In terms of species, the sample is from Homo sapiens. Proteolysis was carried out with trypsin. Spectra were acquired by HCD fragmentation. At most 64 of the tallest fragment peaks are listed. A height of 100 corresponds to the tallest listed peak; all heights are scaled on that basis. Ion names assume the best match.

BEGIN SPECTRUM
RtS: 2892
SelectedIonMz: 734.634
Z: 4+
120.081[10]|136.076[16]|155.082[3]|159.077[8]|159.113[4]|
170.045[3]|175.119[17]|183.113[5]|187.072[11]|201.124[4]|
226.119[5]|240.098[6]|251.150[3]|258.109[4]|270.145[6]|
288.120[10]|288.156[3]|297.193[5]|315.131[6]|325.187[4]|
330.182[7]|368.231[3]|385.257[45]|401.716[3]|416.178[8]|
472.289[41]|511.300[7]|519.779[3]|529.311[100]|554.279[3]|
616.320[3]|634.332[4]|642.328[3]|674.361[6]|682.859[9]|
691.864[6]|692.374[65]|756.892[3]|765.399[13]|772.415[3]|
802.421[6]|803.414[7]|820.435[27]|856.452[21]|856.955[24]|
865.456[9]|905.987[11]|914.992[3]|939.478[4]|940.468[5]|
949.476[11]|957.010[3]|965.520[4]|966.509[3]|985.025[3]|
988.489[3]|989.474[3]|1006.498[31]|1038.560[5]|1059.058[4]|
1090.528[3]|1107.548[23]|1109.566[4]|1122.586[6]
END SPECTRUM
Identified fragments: {"529.311": "y_5", "692.374": "y_6", "385.257": "y_3", "472.289": "y_4", "1006.498": "y_9", "820.435": "y_7", "856.955": "b_16-H2O 2+ M+1", "1107.548": "y_10", "856.452": "b_16-H2O 2+", "175.119": "y_1", "136.076": "imm. Y", "765.399": "b_14 2+", "905.987": "b_17-H2O 2+", "187.072": "GE internal", "949.476": "y_8", "120.081": "imm. F", "288.120": "TGE internal", "682.859": "b_13-H2O 2+", "865.456": "b_16 2+", "159.077": "GT internal", "416.178": "TGEQ internal", "803.414": "y_7-NH3", "511.300": "y_5-H2O", "691.864": "b_13 2+", "240.098": "EQ-H2O internal", "1122.586": "b_21 2+", "315.131": "GEQ internal", "674.361": "b_6", "270.145": "TSV-H2O internal", "802.421": "b_7", "1038.560": "b_9", "183.113": "LS-H2O internal", "939.478": "b_8", "201.124": "LS internal", "258.109": "EQ internal", "965.520": "b_18 2+", "989.474": "y_9-NH3", "988.489": "y_9-H2O", "519.779": "b_9 2+", "368.231": "y_3-NH3", "756.892": "b_14-NH3 2+", "401.716": "b_7 2+", "957.010": "b_18-NH3 2+", "288.156": "TSV internal", "1090.528": "y_10-NH3", "554.279": "y_10 2+", "985.025": "b_19-H2O 2+", "914.992": "b_17 2+", "642.328": "b_12 2+"}
Proposed peptide: EAAVRFQHVGTSVFLSVTGEQYGSPIR [0.99]
Modifications: none | Molecular formula: C131H203N37O40 | Calculated mass: 2934.4988 Da | From protein: Stromal cell-derived factor 2-like protein 1 (SDF2L1, Q9HCN8) | Order not shown by the fragments: E1-F6, G10-S12, L15-S16, P25-I26